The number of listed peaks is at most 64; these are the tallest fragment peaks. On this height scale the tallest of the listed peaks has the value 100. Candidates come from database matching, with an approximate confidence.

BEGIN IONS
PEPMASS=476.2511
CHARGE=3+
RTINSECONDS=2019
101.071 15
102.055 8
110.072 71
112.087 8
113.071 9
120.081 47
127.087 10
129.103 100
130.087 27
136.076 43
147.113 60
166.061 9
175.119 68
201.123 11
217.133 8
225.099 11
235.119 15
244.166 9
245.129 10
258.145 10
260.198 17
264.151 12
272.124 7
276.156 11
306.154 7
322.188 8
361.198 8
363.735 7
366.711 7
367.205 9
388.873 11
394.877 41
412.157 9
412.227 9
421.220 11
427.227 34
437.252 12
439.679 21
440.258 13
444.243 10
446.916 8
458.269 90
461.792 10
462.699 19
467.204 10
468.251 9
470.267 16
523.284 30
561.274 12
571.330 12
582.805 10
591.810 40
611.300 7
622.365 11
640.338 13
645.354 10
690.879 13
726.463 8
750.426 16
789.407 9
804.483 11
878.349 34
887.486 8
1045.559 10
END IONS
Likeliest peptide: FPHSAHQK[+57.0215]YVR
Estimated confidence: probable
Modifications: carbamidomethylation on K8
Molecular formula: C65H95N21O16
Precursor error: +3.4 ppm
Intensity explained: 42%
Backbone bonds with an ion: 8 of 10
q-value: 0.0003
Protein: Large ribosomal subunit protein eL14 (RPL14, P50914)
Residues: 64-74
Observed mass: 1425.731 Da
Order not fixed by the main ion series: S4-A5, Y9-V10
Peak annotations: 101.071 [imm(Q)] | 110.072 [imm(H)] | 112.087 [imm(R-NH3)] | 120.081 [imm(F)] | 136.076 [imm(Y)] | 175.119 [y1] | 217.133 [a2] | 245.129 [b2] | 367.205 [y5-NH3^2] | 394.877 [y9^3] | 427.227 [y10^3] | 437.252 [y3] | 444.243 [y6^2] | 523.284 [y8^2] | 582.805 [y9-H2O^2] | 591.810 [y9^2] | 622.365 [y4] | 640.338 [y10^2] | 750.426 [y5] | 887.486 [y6] | 1045.559 [y8]

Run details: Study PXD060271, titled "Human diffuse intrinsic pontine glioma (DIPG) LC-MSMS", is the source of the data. Derived from Homo sapiens. The enzyme used for digestion was trypsin. The instrument in this experiment was Q Exactive HF; ions were fragmented by HCD.